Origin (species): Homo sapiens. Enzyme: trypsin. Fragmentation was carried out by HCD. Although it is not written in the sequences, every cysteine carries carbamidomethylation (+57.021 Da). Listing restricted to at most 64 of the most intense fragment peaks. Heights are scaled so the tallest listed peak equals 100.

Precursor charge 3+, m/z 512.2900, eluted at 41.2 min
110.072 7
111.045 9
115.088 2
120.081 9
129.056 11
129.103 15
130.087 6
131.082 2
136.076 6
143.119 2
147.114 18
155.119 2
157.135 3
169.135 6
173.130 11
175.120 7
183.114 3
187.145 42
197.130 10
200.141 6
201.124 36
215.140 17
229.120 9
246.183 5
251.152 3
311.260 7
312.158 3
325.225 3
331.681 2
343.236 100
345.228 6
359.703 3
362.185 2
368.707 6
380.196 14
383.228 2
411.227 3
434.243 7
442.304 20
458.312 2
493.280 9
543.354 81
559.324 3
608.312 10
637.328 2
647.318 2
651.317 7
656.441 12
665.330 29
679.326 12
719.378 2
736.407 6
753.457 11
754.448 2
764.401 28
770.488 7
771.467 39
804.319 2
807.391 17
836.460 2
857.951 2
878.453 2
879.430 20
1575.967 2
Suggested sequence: LEHIDGVN[Deamidated]LTVPVK (0.99)
Modified residues: deamidation on N8 | Chemical formula: C69H115N17O22 | Theoretical neutral mass: 1533.8403 Da | Matched intensity: 72% | From protein: Mitochondrial mRNA pseudouridine synthase RPUSD3 (RPUSD3, Q6P087) | Residues: 192-205 | Species: Homo sapiens | Observed mass: 1533.848 Da | Order not shown by the fragments: L1-H3
Assigned peaks:
147.114	y1 +K
246.183	y2 +V
343.236	y3 +P
442.304	y4 +V
543.354	y5 +T
656.441	y6 +L
771.467	y7 +N[Deamidated]
380.196	b3 +LEH
493.280	b4 +I
608.312	b5 +D
665.330	b6 +G
764.401	b7 +V
879.430	b8 +N[Deamidated]
129.103	y1-H2O
130.087	y1-NH3
325.225	y3-H2O
753.457	y7-H2O
362.185	b3-H2O
647.318	b6-H2O
215.140	a2
736.407	a7
169.135	VP-CO internal
173.130	TV-CO internal
183.114	TV-H2O internal
197.130	VP internal
201.124	TV internal
229.120	ID internal
251.152	HI internal
110.072	imm(H)